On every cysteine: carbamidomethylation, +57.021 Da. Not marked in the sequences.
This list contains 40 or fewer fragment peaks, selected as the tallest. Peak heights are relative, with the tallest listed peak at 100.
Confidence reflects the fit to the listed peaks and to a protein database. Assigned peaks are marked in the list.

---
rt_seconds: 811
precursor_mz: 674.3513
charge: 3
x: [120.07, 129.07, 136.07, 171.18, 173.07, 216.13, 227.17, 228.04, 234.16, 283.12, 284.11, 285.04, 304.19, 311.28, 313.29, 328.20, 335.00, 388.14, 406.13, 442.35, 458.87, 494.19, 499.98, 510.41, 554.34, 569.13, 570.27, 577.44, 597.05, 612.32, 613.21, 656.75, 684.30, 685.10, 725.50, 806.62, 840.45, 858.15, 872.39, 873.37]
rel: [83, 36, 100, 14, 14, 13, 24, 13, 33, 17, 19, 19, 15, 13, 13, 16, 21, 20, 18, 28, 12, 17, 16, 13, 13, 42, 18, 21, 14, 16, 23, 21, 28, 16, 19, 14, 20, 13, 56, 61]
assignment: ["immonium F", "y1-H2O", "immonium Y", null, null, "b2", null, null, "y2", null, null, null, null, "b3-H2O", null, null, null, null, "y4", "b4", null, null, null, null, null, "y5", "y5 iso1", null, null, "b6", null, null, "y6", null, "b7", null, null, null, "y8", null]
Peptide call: SKILLGLNFYGMDYATSK 0.99
Molecular formula: C93H145N21O27S | Monoisotopic mass: 2020.0339 Da | Bonds covered: 9 of 17 | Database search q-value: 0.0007 | Order not shown by the fragments: S1-K2, L5-G6, N8-Y10, G11-M12, A15-T16, S17-K18

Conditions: Digestion: trypsin. Data were collected on Orbitrap Fusion Lumos. Expect fragment mass errors of up to 0.5 m/z.